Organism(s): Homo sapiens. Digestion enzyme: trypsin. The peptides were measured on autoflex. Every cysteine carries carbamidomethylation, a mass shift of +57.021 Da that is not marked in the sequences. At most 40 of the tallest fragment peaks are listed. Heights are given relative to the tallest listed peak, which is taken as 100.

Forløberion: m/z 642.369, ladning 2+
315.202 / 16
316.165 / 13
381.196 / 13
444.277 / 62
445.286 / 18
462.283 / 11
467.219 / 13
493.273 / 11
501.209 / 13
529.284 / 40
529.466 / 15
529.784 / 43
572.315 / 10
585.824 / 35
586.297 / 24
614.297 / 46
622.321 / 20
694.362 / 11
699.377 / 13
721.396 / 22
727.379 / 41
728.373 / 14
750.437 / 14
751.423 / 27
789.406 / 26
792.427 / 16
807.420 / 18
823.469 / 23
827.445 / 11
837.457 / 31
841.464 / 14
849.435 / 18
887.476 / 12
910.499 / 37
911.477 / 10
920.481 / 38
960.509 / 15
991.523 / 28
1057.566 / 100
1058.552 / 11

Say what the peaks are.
{"444.277": "y4", "823.469": "y7 +EHL", "910.499": "y8 +S", "1057.566": "y9 +F", "529.284": "y9++", "585.824": "y10++ +I", "727.379": "b6", "572.315": "b5-H2O", "699.377": "a6", "501.209": "internal-FSEH", "529.784": "y9++ isotope"}

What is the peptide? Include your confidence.
1) IIFSEHLPLSK	very high, 99%

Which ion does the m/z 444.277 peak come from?
m/z 444.277 is labelled y4, which refers to the last 4 residues (PLSK), charge 1+.

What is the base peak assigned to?
You are looking at y9 at m/z 1057.566, which corresponds to the last 9 residues (FSEHLPLSK), charge 1+.

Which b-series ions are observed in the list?
b6.

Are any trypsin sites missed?
There are none.